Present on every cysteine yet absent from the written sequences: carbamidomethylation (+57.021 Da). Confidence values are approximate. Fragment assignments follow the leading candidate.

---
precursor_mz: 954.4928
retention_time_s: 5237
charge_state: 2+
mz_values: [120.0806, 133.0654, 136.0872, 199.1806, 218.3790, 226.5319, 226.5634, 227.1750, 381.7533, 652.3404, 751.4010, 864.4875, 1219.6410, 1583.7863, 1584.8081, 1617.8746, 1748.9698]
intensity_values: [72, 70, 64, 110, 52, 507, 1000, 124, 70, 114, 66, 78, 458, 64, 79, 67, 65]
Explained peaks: 652.34 = y6 | 751.40 = y7 +V | 864.49 = y8 +L | 1219.64 = y11 +PEE | 227.18 = b2 +LI | 199.18 = a2 | 120.08 = immonium F
Leading candidate: LIVDM(+15.99)TPEELVSATAFR - good
Calculated monoisotopic mass: 1906.9710 Da; Matched intensity: 33%; Bond coverage: 5 of 16; Protein: L-fuconate dehydratase (FOMPIDRAFT_1056027, S8DII5); Observed mass: 1906.971 Da; Residues the ladder does not order: V3-T6, P7-E9, S12-R17

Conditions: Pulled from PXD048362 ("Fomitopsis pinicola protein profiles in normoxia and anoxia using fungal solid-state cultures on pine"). Species of origin: Fomitopsis pinicola. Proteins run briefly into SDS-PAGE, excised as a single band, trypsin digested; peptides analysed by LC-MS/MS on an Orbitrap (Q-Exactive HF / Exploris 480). The sample was digested using trypsin. Run on Orbitrap Exploris 480.